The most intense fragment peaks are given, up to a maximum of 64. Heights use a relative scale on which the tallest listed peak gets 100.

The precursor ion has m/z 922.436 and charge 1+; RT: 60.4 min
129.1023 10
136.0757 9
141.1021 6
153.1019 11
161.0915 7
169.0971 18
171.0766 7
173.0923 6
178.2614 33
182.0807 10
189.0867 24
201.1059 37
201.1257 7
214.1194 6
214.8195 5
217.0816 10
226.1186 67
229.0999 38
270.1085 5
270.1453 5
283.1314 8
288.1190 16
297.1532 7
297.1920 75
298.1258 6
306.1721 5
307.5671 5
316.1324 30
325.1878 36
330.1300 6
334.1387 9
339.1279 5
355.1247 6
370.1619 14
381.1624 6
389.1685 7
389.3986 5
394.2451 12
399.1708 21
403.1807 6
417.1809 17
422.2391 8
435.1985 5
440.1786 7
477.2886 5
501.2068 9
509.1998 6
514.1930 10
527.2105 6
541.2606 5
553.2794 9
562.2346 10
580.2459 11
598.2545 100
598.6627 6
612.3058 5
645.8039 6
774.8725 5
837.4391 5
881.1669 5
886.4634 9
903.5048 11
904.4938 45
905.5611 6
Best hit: PAGVPMSTY, confident
Molecular formula: C41H63N9O13S
Calculated monoisotopic mass: 921.4266 Da
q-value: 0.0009
Source protein: Ubiquinol-cytochrome c reductase complex assembly factor 6 (UQCC6, Q69YU5)
Residues: 2-10
Neutral mass: 921.429 Da
Residues the ladder does not order: P1-A2
Peak labels:
129.1023 10 n/a
136.0757 9 immonium Y
141.1021 6 a2
153.1019 11 n/a
161.0915 7 n/a
169.0971 18 b2
171.0766 7 n/a
173.0923 6 n/a
178.2614 33 n/a
182.0807 10 y1
189.0867 24 n/a
201.1059 37 n/a
201.1257 7 n/a
214.1194 6 n/a
214.8195 5 n/a
217.0816 10 n/a
226.1186 67 b3
229.0999 38 n/a
270.1085 5 n/a
270.1453 5 n/a
283.1314 8 y2
288.1190 16 n/a
297.1532 7 n/a
297.1920 75 a4
298.1258 6 n/a
306.1721 5 n/a
307.5671 5 n/a
316.1324 30 internal-PMS
325.1878 36 b4
330.1300 6 n/a
334.1387 9 n/a
339.1279 5 n/a
355.1247 6 n/a
370.1619 14 y3
381.1624 6 n/a
389.1685 7 n/a
389.3986 5 n/a
394.2451 12 a5
399.1708 21 n/a
403.1807 6 n/a
417.1809 17 internal-PMST
422.2391 8 b5
435.1985 5 n/a
440.1786 7 n/a
477.2886 5 n/a
501.2068 9 y4
509.1998 6 n/a
514.1930 10 n/a
527.2105 6 n/a
541.2606 5 n/a
553.2794 9 b6
562.2346 10 n/a
580.2459 11 y5-H2O
598.2545 100 y5
598.6627 6 n/a
612.3058 5 n/a
645.8039 6 n/a
774.8725 5 n/a
837.4391 5 n/a
881.1669 5 n/a
886.4634 9 n/a
903.5048 11 n/a
904.4938 45 n/a
905.5611 6 n/a

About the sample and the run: This one is from Homo sapiens. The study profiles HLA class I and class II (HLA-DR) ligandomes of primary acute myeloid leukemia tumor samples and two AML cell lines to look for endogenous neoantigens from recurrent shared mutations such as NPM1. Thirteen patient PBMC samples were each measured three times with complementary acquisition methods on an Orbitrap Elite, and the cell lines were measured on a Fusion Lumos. Recorded for this sample: clinical group: acute myeloid leukemia; extract: HLA-bound peptides (immunoprecipitation). The peptides were analyzed without enzymatic digestion. The experiment used HCD for fragmentation.